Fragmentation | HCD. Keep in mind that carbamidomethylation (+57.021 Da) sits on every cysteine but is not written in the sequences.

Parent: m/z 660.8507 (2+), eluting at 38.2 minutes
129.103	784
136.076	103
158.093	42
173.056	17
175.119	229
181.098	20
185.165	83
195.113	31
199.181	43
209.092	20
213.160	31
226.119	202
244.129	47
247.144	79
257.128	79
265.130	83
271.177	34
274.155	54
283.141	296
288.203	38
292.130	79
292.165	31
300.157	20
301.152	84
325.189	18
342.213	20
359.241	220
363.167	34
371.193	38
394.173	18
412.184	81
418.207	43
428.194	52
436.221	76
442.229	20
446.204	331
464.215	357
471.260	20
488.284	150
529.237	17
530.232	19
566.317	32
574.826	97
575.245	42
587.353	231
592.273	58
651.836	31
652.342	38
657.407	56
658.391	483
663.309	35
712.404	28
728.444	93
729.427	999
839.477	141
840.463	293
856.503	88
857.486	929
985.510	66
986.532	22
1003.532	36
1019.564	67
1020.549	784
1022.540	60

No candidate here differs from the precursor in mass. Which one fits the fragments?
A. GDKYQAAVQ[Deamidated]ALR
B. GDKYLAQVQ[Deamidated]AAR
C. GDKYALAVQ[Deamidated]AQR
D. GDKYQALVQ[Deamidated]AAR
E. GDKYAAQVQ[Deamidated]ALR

A, namely GDKYQAAVQ[Deamidated]ALR.

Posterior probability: 99%
Peak identities: Y immonium (136.076); y1-17 (158.093); b2 (173.056); y1 (175.119); internal-DK (244.129); y2-17 (271.177); b3-18 (283.141); y2 (288.203); internal-YQ (292.130); internal-KY (292.165); internal-AVQ[Deamidated] (300.157); b3 (301.152); y3-17 (342.213); y3 (359.241); internal-YQA (363.167); internal-AAVQ[Deamidated] (371.193); a4 (436.221); b4-18 (446.204); b4 (464.215); y4-17 (471.260); y4 (488.284); y10-17^2+ (566.317); y10^2+ (574.826); b5-17 (575.245); y5 (587.353); b5 (592.273); p-17^2+ (652.342); y6 (658.391); b6 (663.309); y7-17 (712.404); y7 (729.427); y8-17 (840.463); y8 (857.486); y9-17 (1003.532); y9 (1020.549)